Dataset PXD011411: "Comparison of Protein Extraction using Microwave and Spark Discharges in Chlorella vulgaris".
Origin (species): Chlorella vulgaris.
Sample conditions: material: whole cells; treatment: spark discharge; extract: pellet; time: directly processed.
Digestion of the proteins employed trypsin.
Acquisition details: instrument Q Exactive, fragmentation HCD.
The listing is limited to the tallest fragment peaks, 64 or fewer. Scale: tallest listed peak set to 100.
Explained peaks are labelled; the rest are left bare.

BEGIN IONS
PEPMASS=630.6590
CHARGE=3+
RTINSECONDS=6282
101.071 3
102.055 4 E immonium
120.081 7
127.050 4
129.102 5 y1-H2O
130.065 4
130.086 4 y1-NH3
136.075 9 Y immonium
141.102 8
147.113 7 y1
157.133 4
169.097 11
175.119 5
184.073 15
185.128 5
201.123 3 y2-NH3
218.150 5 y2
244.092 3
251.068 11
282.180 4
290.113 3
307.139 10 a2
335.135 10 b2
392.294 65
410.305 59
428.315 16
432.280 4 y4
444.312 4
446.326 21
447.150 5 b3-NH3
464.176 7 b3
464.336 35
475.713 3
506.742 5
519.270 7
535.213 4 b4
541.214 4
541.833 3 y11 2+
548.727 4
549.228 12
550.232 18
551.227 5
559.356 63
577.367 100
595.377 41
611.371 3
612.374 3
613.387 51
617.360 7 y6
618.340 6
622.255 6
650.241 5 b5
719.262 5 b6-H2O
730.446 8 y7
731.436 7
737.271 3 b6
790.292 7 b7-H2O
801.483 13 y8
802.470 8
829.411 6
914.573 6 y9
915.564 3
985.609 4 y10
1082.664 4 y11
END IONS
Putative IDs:
- (cam)-NYEADSAPALALNATIAK (0.70)
Neutral mass: 1888.955 Da